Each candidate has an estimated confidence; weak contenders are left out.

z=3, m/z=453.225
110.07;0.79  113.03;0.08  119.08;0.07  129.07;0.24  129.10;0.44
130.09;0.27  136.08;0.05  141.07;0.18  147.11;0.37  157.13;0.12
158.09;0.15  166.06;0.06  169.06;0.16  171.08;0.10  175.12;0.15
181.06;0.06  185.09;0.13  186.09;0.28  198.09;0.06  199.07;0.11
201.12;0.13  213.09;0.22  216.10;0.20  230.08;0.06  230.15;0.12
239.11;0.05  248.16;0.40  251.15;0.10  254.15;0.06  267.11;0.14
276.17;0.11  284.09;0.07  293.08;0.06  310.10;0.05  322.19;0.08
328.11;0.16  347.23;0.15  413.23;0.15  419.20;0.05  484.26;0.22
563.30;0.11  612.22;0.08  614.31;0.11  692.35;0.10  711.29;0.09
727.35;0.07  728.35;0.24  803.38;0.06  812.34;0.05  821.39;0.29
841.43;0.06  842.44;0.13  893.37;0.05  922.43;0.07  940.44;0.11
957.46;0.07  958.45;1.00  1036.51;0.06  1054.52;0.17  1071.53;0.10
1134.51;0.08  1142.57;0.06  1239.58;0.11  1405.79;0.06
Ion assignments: H immonium = 110.07; y1-H2O = 129.10; y1-NH3 = 130.09; y1 = 147.11; int. NA-CO = 158.09; int. NA = 186.09; b2-H2O = 198.09; b2-NH3 = 199.07; int. VT = 201.12; b2 = 216.10; y2-H2O = 230.15; int. HE-CO = 239.11; y2 = 248.16; int. IH = 251.15; int. HE = 267.11; int. AIH = 322.19; y3 = 347.23; y5 = 563.30; y6 = 692.35; y7-H2O = 803.38; y7 = 821.39; y8-H2O = 940.44; y8 = 958.45; y9 = 1071.53; y10 = 1142.57; y11-NH3 = 1239.58
Peptide matches:
  TNAIHEESEVTK (confidence 0.99)
PTMs: none
Chemical formula: C56H92N16O23
Theoretical neutral mass: 1356.6521 Da
Backbone bonds with an ion: 9 of 11
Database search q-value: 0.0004

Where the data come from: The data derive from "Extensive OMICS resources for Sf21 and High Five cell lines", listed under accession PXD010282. The study covers Spodoptera frugiperda and Trichoplusia ni. Conditions of this sample: strain: Sf21; material: cells; extract: tryptic peptides, high pH reversed-phase prefractionated; method: MaxQuant Andromeda peak list, HCD FTMS. Digest: trypsin. Fragment m/z values are singly charged equivalents where a charge could be assigned, and as recorded otherwise.